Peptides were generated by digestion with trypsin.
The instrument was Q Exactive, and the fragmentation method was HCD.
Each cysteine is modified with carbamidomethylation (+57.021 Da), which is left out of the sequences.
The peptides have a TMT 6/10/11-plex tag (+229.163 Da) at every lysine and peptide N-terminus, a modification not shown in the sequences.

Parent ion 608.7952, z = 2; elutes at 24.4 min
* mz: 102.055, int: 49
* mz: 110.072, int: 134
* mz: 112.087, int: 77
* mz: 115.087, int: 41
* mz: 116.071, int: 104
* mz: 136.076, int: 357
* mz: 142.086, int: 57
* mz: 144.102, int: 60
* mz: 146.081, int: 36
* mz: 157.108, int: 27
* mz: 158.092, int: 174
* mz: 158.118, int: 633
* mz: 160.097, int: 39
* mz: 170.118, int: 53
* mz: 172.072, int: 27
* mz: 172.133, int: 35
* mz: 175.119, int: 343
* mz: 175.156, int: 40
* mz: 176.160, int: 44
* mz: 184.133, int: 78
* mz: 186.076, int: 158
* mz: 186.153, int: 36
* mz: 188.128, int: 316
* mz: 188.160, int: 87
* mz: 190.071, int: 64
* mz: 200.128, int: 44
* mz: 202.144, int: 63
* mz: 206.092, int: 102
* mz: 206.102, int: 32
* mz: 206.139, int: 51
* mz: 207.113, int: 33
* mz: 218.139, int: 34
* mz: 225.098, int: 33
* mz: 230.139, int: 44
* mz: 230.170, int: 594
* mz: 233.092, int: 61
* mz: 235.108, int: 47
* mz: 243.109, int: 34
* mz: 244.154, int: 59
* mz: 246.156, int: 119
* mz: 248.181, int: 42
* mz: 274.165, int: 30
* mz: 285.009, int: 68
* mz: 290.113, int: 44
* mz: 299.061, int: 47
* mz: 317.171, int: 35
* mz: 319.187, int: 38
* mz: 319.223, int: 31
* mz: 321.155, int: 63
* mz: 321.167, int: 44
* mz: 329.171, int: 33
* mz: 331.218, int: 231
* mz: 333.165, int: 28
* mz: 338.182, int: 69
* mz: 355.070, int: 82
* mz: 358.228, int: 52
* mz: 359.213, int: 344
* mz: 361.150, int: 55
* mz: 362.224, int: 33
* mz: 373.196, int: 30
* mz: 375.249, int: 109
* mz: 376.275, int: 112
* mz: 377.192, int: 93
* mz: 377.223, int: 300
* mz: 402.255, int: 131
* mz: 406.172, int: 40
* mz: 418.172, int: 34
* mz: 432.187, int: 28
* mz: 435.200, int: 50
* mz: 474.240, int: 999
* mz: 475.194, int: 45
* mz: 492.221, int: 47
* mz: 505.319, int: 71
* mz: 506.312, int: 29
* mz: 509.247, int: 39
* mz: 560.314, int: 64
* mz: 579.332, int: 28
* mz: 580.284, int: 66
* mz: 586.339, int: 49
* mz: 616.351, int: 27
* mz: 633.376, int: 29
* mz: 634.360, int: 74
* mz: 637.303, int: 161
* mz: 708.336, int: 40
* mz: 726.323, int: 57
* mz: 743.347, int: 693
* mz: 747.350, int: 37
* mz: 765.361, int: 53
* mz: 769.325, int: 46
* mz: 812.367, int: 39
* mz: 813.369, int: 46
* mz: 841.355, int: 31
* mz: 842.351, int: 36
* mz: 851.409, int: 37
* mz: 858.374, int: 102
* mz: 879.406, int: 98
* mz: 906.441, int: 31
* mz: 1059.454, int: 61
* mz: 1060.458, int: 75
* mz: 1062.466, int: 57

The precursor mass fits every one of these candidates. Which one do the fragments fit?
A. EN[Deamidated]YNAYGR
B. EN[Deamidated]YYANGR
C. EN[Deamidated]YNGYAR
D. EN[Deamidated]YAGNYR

The answer is D, EN[Deamidated]YAGNYR.

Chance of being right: 99%
Interpreted peaks: 474.240 (b2); 743.347 (y6); 230.170 (whole tag); 136.076 (imm Y); 359.213 (b1); 175.119 (y1); 331.218 (a1); 158.092 (y1-NH3); 637.303 (b3); 858.374 (y7); 879.406 (b6); 112.087 (imm R-NH3); 338.182 (y2); 580.284 (y5); 321.155 (y2-NH3); 726.323 (y6-NH3); 765.361 (b5); 435.200 (y3-NH3); 102.055 (imm E); 492.221 (y4-NH3); 235.108 (int(YA)); 708.336 (b4); 406.172 (int(YAGN)); 509.247 (y4); 747.350 (b5-H2O); 851.409 (a6); 243.109 (int(AGN)); 207.113 (int(YA-CO)); 841.355 (y7-NH3); 172.072 (int(GN)); 157.108 (y1-H2O)